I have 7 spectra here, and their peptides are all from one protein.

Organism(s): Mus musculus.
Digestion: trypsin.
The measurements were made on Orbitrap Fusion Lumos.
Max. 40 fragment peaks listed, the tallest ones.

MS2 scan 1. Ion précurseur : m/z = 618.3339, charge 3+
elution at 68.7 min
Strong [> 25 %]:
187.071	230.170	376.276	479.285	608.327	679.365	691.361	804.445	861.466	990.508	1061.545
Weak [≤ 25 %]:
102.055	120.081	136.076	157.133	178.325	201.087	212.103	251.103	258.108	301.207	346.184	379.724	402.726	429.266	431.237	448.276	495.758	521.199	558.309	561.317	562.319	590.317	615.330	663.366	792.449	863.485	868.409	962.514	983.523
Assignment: [+229.1629]-AFNELGEALAECK[+229.1629]
P(correct): 99%
Runners-up: none close
Assignments: 102.055 (immonium E), 120.081 (immonium F), 187.071 (internal-GE), 201.087 (internal-EA), 230.170 (tag ion), 258.108 (internal-GEA), 301.207 (b_1), 376.276 (y_1), 448.276 (b_2), 479.285 (y_2), 562.319 (b_3), 590.317 (y_3-18), 608.327 (y_3), 663.366 (a_4), 679.365 (y_4), 691.361 (b_4), 792.449 (y_5), 804.445 (b_5), 861.466 (b_6), 863.485 (y_6), 962.514 (a_7), 990.508 (b_7), 1061.545 (b_8)

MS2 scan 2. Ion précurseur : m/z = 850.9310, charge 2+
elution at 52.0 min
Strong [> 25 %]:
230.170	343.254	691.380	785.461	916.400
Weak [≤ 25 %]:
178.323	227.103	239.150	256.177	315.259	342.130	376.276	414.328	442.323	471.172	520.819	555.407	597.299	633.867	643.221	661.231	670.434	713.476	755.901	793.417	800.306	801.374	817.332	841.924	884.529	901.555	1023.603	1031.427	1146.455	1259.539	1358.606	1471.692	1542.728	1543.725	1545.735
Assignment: [+229.1629]-LVIDDVRPEDEGD
P(correct): 99%
Runners-up: none close
Assignments: 227.103 (internal-PE), 230.170 (tag ion), 256.177 (internal-VR), 315.259 (a_1), 342.130 (internal-PED), 343.254 (b_1), 414.328 (a_2), 442.323 (b_2), 471.172 (internal-PEDE), 520.819 (b_7(2+)), 555.407 (b_3), 633.867 (b_9(2+)), 643.221 (y_6-18), 661.231 (y_6), 670.434 (b_4), 691.380 (b_10(2+)), 755.901 (b_11(2+)), 785.461 (b_5), 800.306 (y_7-17), 817.332 (y_7), 841.924 (precursor-18(2+)), 884.529 (b_6), 916.400 (y_8), 1023.603 (b_7-17), 1031.427 (y_9), 1146.455 (y_10), 1259.539 (y_11), 1358.606 (y_12)

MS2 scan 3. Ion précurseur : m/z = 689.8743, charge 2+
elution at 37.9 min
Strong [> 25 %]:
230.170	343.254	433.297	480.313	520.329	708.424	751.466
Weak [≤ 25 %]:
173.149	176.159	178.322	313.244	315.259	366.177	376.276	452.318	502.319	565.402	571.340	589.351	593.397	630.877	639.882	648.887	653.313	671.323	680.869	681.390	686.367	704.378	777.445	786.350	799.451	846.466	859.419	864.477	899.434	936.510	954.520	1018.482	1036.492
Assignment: [+229.1629]-IHLDC[+47.9847]SGK[+229.1629]
P(correct): 90%
Runners-up: none close
Assignments: 230.170 (tag ion), 315.259 (a_1), 343.254 (b_1), 366.177 (internal-HLD), 376.276 (y_1), 433.297 (y_2), 452.318 (a_2), 480.313 (b_2), 502.319 (y_3-18), 520.329 (y_3), 565.402 (a_3), 593.397 (b_3), 653.313 (y_4-18), 671.323 (y_4), 680.869 (precursor-18(2+)), 708.424 (b_4), 786.350 (y_5), 859.419 (b_5), 899.434 (y_6), 1018.482 (y_7-18), 1036.492 (y_7)

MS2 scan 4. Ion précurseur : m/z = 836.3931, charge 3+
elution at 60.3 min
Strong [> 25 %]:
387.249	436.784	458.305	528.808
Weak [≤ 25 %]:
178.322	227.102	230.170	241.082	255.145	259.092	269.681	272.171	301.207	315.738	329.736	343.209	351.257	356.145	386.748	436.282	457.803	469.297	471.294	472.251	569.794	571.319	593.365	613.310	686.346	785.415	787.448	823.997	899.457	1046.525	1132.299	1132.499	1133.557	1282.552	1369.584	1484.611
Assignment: [+229.1629]-AK[+229.1629]DVC[+47.9847]DSC[+45.9877]SFNVDVEAPR
P(correct): 90%
Runners-up: none close
Assignments: 230.170 (tag ion), 255.145 (y_2-17), 272.171 (y_2), 301.207 (b_1), 329.736 (b_2(2+)), 343.209 (y_3), 387.249 (b_3(2+)), 436.784 (b_4(2+)), 472.251 (y_4), 569.794 (b_6(2+)), 571.319 (y_5), 613.310 (b_7(2+)), 686.346 (y_6), 785.415 (y_7), 899.457 (y_8), 1046.525 (y_9), 1133.557 (y_10), 1282.552 (y_11), 1369.584 (y_12), 1484.611 (y_13)

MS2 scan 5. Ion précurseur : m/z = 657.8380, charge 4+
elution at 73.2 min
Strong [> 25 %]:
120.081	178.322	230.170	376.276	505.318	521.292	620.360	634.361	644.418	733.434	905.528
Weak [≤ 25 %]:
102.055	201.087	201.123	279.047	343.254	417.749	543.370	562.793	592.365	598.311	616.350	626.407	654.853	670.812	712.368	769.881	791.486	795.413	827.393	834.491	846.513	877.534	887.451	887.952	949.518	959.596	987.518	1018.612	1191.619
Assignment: [+229.1629]-YQVITN[+0.9840]GGQC[+45.9877]EAELIVEEK[+229.1629]
P(correct): 98%
Runners-up: none close
Assignments: 102.055 (immonium E), 201.087 (internal-EA), 230.170 (tag ion), 279.047 (internal-C[+45.9877]E), 376.276 (y_1), 505.318 (y_2), 521.292 (b_2), 592.365 (a_3), 616.350 (y_3-18), 620.360 (b_3), 634.361 (y_3), 834.491 (b_5), 846.513 (y_5), 949.518 (b_6), 959.596 (y_6), 1191.619 (b_9)

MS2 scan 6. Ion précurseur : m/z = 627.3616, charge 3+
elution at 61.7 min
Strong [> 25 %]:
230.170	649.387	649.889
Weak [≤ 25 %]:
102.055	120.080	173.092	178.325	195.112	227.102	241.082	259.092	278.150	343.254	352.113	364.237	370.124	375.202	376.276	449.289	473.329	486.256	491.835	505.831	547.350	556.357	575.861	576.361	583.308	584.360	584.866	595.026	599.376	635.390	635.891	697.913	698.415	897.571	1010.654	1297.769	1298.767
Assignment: [+229.1629]-LRLDVAITGEPPPTAT
P(correct): 99%
Runners-up: none close
Assignments: 102.055 (y_1-18), 173.092 (y_2-18), 195.112 (internal-PP), 227.102 (internal-EP), 230.170 (tag ion), 343.254 (b_1), 364.237 (b_4(2+)), 449.289 (b_6(2+)), 486.256 (y_5), 505.831 (b_7(2+)), 547.350 (b_8-18(2+)), 556.357 (b_8(2+)), 575.861 (b_9-18(2+)), 576.361 (b_9-18(2+) 13C), 583.308 (y_6), 584.866 (b_9(2+)), 649.387 (b_10(2+)), 649.889 (b_10(2+) 13C), 697.913 (b_11(2+)), 698.415 (b_11(2+) 13C), 897.571 (b_6), 1010.654 (b_7), 1297.769 (b_10), 1298.767 (b_10 13C)

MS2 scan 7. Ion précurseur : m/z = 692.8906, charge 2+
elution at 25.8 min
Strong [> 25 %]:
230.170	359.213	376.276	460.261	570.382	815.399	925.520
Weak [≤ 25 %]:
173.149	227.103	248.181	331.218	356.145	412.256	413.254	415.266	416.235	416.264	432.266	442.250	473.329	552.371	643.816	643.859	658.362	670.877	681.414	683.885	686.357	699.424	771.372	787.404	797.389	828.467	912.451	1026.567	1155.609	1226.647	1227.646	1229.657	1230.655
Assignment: [+229.1629]-Q[+0.9840]TPEEPPK[+229.1629]
P(correct): 99%
Runners-up: none close
Assignments: 227.103 (internal-PE), 230.170 (tag ion), 331.218 (a_1), 356.145 (internal-PEE), 359.213 (b_1), 376.276 (y_1), 432.266 (a_2), 442.250 (b_2-18), 460.261 (b_2), 473.329 (y_2), 552.371 (y_3-18), 570.382 (y_3), 658.362 (a_4), 681.414 (y_4-18), 683.885 (precursor-18(2+)), 686.357 (b_4), 699.424 (y_4), 787.404 (a_5), 797.389 (b_5-18), 815.399 (b_5), 828.467 (y_5), 912.451 (b_6), 925.520 (y_6), 1026.567 (y_7)

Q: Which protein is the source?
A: Myosin-binding protein C, fast-type (Mybpc2, Q5XKE0).

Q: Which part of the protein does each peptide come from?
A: QTPEEPPK (25-32), AKDVCDSCSFNVDVEAPR (136-153), YQVITNGGQCEAELIVEEK (414-432), LVIDDVRPEDEGD (490-502), IHLDCSGK (536-543), LRLDVAITGEPPPTAT (557-572), AFNELGEALAECK (1117-1129).

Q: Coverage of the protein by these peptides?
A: The sequence coverage is 95 of 1136 residues, equal to 8%.